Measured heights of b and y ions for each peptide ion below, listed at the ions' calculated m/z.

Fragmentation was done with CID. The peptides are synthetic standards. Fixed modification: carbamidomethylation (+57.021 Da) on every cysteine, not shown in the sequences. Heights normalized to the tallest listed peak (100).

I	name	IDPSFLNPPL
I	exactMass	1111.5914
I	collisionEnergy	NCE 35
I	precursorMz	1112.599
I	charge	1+
(326.171 8) "b3",(326.207 8) "y3",(413.203 1) "b4",(440.250 6) "y4",(553.334 1) "y5",(560.271 3) "b5",(673.356 7) "b6",(700.403 1) "y6"
(787.398 100) "b7",(787.435 100) "y7",(884.451 28) "b8",(884.488 28) "y8",(981.504 1) "b9",(999.515 1) "y9"

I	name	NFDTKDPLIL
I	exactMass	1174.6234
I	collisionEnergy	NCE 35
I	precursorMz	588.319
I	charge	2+
(245.186 6) "y2",(262.119 7) "b2",(358.270 1) "y3",(361.161 1) "b6²⁺",(377.146 1) "b3",(400.250 1) "y7²⁺",(409.688 17) "b7²⁺",(455.323 2) "y4"
(457.763 23) "y8²⁺",(466.230 12) "b8²⁺",(478.193 2) "b4",(522.772 100) "b9²⁺",(531.297 1) "y9²⁺",(570.350 4) "y5",(606.288 1) "b5",(698.445 2) "y6"
(721.315 2) "b6",(799.492 4) "y7",(818.368 1) "b7",(914.519 27) "y8",(931.452 21) "b8",(1044.536 4) "b9",(1061.588 1) "y9"

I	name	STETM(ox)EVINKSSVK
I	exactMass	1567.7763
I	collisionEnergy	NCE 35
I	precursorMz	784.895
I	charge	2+
(246.181 2) "y2",(333.213 4) "y3",(419.177 3) "b4",(420.245 9) "y4",(502.293 3) "y9²⁺",(548.340 7) "y5",(566.213 2) "b5",(575.276 15) "b10²⁺"
(626.334 17) "y11²⁺",(662.308 23) "b12²⁺",(662.383 23) "y6",(690.856 4) "y12²⁺",(695.255 6) "b6",(711.843 4) "b13²⁺",(741.379 17) "y13²⁺",(775.467 100) "y7"
(794.324 5) "b7",(874.536 14) "y8",(907.408 2) "b8",(1003.578 12) "y9",(1021.451 4) "b9",(1149.546 17) "b10",(1150.614 4) "y10",(1236.578 4) "b11"
(1251.661 3) "y11",(1323.610 2) "b12",(1380.704 1) "y12",(1422.678 4) "b13"

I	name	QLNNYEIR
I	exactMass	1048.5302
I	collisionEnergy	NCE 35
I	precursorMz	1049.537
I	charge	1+
(356.193 4) "b3",(417.246 13) "y3",(470.236 6) "b4",(580.309 84) "y4",(633.299 20) "b5",(694.352 80) "y5",(762.342 52) "b6",(808.395 84) "y6"
(875.426 100) "b7",(921.479 34) "y7"